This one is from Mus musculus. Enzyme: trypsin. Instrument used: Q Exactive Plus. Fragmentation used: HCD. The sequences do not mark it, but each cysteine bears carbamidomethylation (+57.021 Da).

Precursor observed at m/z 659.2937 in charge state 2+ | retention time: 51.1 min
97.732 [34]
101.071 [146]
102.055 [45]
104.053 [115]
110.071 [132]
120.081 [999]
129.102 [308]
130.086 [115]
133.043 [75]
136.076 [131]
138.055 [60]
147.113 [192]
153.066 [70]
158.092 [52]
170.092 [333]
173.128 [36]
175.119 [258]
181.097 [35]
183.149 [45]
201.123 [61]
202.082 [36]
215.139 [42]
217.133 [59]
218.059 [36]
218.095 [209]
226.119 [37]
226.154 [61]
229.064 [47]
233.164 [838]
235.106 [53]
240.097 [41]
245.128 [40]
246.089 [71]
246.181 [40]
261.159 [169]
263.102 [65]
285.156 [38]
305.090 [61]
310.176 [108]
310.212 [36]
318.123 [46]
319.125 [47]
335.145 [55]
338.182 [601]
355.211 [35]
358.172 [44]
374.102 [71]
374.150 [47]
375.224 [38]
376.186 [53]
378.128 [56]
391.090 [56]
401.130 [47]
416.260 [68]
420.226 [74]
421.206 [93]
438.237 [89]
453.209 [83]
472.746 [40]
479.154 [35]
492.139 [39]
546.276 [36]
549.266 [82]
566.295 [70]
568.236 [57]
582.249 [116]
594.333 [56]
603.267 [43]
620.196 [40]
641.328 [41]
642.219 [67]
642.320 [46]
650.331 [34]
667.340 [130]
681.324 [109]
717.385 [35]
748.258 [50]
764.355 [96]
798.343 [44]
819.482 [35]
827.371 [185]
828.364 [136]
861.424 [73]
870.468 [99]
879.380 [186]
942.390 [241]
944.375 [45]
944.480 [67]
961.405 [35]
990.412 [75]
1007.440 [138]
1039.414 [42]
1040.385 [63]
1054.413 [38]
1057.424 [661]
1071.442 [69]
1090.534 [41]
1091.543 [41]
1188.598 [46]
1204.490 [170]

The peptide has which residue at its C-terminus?
Lysine, written K.

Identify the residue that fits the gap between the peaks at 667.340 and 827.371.
The distance between the peaks is 160.031, which fits the residue mass of cysteine (C) with carbamidomethylation, 160.031.

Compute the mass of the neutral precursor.
1316.573 Da, found by subtracting 1.00728 from the m/z and multiplying the difference by 2.

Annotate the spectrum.
m/z 147.11: y1+
m/z 310.18: y2+
m/z 438.24: y3+
m/z 566.30: y4+
m/z 667.34: y5+
m/z 827.37: y6+
m/z 942.39: y7+
m/z 1057.42: y8+
m/z 1204.49: y9+
m/z 261.16: b2+
m/z 376.19: b3+
m/z 129.10: y1-H2O+
m/z 130.09: y1-NH3+
m/z 420.23: y3-H2O+
m/z 421.21: y3-NH3+
m/z 549.27: y4-NH3+
m/z 1039.41: y8-H2O+
m/z 358.17: b3-H2O+
m/z 233.16: a2+
m/z 235.11: int FD-CO
m/z 263.10: int FD
m/z 378.13: int FDD
m/z 391.09: int DDC
m/z 492.14: int DDCT
m/z 101.07: Imm-Q
m/z 120.08: Imm-F
m/z 133.04: Imm-C(cam)
m/z 136.08: Imm-Y

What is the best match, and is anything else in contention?
LFDDCTQQYK (confident, 99%)

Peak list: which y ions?
y1, y2, y3, y4, y5, y6, y7, y8 and y9.

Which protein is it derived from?
Serine/threonine-protein phosphatase 2A 56 kDa regulatory subunit (Ppp2r5d, Q7TNL5), residues 473 to 482.